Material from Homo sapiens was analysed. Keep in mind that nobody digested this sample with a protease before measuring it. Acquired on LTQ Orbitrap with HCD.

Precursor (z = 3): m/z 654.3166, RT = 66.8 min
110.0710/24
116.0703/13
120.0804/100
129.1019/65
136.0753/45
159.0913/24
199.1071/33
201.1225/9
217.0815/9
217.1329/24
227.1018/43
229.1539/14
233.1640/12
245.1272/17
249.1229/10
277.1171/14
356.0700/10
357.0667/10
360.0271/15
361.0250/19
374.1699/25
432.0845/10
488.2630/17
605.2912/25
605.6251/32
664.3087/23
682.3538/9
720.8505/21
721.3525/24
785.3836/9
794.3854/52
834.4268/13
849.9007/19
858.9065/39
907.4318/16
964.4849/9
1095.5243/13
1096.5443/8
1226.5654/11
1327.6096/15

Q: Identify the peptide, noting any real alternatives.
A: FPEFLTMMARKMKDTD (near certain)

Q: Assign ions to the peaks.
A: 120.08 is imm F, 794.39 is y13++, 227.10 is internal PE, 858.91 is y14++, 199.11 is internal PE-CO, 605.63 is y15+++ isotope, 374.17 is b3, 605.29 is y15+++, 217.13 is a2, 721.35 is y12++ isotope, 664.31 is y11++, 720.85 is y12++, 849.90 is y14-H2O++, 245.13 is b2, 907.43 is y15++, 1327.61 is y11, 277.12 is internal EF, 1095.52 is y9, 1226.57 is y10, 249.12 is internal EF-CO, 785.38 is y13-H2O++, 217.08 is y2-H2O, 964.48 is y8